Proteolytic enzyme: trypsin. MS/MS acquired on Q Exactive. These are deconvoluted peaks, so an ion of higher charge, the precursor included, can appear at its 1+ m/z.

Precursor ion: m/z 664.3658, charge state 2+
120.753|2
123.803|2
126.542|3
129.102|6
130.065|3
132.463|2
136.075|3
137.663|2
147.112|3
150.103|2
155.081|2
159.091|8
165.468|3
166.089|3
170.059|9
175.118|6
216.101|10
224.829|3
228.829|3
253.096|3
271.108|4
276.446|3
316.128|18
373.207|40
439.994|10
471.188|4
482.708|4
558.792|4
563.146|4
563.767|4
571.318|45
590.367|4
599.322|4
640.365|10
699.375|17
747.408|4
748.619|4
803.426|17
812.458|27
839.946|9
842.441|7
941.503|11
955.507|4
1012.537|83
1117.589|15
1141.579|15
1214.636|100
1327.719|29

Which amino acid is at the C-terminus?
K, that is, lysine.

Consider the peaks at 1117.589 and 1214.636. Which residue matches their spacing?
It works out to 97.047, which fits proline (P) (residue mass 97.053).

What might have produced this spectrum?
  LPGSGLYGPLPEK | very high

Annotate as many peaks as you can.
1214.636  y12
373.207  y3
1327.719  parent
803.426  y7
1117.589  y11
640.365  y6
842.441  b9
129.102  y1-H2O
147.112  y1
136.075  immonium Y

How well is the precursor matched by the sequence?
The calculated m/z comes out at 664.3665, for an error of -1.0 ppm.